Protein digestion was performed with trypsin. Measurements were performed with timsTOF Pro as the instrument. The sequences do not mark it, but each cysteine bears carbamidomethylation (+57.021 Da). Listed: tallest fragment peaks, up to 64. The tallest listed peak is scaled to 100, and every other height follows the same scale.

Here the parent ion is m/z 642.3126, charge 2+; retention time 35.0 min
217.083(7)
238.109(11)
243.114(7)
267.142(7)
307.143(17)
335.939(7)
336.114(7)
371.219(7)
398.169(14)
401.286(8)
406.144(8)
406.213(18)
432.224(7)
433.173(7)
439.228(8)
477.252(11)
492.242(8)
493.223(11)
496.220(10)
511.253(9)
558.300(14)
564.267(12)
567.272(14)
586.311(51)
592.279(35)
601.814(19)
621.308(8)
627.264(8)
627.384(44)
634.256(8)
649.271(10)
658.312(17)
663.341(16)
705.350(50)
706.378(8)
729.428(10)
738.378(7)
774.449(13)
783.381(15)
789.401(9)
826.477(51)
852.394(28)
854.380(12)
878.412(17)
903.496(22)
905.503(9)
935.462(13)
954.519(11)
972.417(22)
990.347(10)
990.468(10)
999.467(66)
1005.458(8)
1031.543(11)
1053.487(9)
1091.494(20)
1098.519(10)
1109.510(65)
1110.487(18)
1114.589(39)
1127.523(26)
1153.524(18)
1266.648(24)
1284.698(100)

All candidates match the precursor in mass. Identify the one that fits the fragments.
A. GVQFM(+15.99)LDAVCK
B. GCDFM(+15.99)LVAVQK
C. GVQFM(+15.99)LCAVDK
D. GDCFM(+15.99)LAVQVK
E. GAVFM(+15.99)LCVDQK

(A)
Counting the matched b and y ions gives 10 for A, 0 for B, 7 for C, 0 for D and 0 for E.

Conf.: 99%
Assignments: b3-H2O = 267.142, y2 = 307.143, y3 = 406.213, b4 = 432.224, y4 = 477.252, y9^2 = 564.267, y5 = 592.279, y7 = 852.394, b8 = 878.412, y8-CH4SO = 935.462, y8 = 999.467, y9-H2O = 1109.510, y9-NH3 = 1110.487, y9 = 1127.523